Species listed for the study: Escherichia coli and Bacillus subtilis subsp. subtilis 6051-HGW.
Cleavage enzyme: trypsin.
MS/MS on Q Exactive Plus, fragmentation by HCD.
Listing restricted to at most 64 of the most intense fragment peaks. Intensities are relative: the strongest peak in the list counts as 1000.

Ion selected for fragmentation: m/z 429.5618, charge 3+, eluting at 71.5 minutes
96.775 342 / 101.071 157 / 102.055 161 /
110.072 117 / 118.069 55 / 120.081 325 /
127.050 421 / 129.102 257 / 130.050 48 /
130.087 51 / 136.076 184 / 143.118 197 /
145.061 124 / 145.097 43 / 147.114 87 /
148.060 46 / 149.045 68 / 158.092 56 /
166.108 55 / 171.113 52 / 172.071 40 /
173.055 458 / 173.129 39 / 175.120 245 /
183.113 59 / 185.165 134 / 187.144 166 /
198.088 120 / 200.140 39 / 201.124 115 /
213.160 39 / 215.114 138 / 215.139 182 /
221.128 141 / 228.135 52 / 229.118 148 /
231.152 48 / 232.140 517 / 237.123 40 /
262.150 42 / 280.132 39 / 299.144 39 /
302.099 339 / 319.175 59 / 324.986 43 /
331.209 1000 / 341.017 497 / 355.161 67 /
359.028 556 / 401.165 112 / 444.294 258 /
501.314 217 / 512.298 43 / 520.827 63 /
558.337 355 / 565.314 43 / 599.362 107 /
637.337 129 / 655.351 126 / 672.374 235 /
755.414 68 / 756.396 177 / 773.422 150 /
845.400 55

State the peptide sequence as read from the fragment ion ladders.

Charge 3+ and m/z 429.5618 put the neutral mass of the precursor at 1285.664 Da.

Take water plus a proton (19.018) as the start and read the y series from the C-terminus:
y1 175.120: +156.102 = R
y2 232.140: +57.020 = G
y3 331.209: +99.069 = V
y4 444.294: +113.085 = L/I
y5 501.314: +57.020 = G
y6 558.337: +57.023 = G
y7 672.374: +114.037 = N
y8 773.422: +101.048 = T
How far from the last y ion to MH+? 513.25 = unidentified residues

Beginning at a proton (1.007), read the b ions from the N-terminus:
b2 173.055: +172.048 = perhaps D + G (order unknown)
b3 302.099: +129.044 = E
b4 401.165: +99.066 = V

The complement of y 773.422 lies 113.09 from b 401.165: L/I

Sequence with mass gaps: {172.048}EVLTNGGLVGR. I and L are not distinguished.

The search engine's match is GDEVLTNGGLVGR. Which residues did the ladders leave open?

Gap 172.048 -> GD (172.048)
Its calculated mass is 1285.663 Da, and the precursor gives 1285.664.

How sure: high
Peaks accounted for:
m/z 102.055: E immonium
m/z 143.118: internal-GL-CO
m/z 145.061: a2
m/z 158.092: y1-NH3
m/z 166.108: y3(2+)
m/z 171.113: internal-GL
m/z 172.071: internal-NG
m/z 173.055: b2
m/z 175.120: y1
m/z 185.165: internal-VL-CO
m/z 187.144: internal-LT-CO
m/z 201.124: internal-EV-CO
m/z 213.160: internal-VL
m/z 215.114: y2-NH3
m/z 215.139: internal-LT
m/z 228.135: internal-GGL
m/z 229.118: internal-EV
m/z 232.140: y2
m/z 302.099: b3
m/z 331.209: y3
m/z 401.165: b4
m/z 444.294: y4
m/z 501.314: y5
m/z 558.337: y6
m/z 655.351: y7-NH3
m/z 672.374: y7
m/z 755.414: y8-H2O
m/z 756.396: y8-NH3
m/z 773.422: y8